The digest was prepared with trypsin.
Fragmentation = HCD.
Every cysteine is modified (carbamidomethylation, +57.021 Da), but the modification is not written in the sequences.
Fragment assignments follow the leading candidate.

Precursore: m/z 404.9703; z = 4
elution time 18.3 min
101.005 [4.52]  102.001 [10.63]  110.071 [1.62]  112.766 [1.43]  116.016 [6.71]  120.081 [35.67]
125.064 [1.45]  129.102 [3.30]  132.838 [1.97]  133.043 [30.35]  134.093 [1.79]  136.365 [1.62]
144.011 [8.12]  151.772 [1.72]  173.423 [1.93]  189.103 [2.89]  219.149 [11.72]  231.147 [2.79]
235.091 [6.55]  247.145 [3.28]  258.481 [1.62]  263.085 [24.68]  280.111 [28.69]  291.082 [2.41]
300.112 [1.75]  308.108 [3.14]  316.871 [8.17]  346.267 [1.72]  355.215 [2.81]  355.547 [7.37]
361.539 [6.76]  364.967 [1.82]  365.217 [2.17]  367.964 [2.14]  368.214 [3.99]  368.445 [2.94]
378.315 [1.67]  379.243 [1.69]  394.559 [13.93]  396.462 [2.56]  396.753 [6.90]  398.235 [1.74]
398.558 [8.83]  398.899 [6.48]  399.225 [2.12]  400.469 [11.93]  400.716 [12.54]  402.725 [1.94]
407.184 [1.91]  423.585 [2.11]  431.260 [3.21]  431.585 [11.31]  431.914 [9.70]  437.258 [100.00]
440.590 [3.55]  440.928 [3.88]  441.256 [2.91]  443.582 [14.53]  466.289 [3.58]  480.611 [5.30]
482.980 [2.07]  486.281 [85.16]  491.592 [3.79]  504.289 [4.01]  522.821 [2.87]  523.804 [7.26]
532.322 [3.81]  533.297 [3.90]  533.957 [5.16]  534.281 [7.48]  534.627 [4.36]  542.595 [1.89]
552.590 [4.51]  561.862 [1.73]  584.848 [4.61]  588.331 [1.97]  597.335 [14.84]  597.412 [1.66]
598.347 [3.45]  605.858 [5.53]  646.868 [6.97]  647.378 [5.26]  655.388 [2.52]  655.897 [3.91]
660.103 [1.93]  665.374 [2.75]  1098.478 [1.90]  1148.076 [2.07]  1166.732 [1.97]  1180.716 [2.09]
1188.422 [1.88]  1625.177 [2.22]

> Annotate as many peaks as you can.
396.753 → y6²⁺
316.871 → y7³⁺
532.322 → y8²⁺
355.215 → y8³⁺
605.858 → y9²⁺
655.388 → y10²⁺
437.258 → y10³⁺
486.281 → y11³⁺
364.967 → y11⁴⁺
308.108 → b2
407.184 → b3
129.102 → y1-H2O
466.289 → y7-NH3²⁺
523.804 → y8-NH3²⁺
597.335 → y9-NH3²⁺
646.868 → y10-NH3²⁺
133.043 → a1
280.111 → a2
400.469 → p-H2O⁴⁺
400.716 → p-NH3⁴⁺
219.149 → int FV-CO
247.145 → int FV
110.071 → Imm-H
120.081 → Imm-F
365.217 → y11⁴⁺ 13C

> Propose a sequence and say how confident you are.
CFVFDRPVHRRK (prob. 0.98)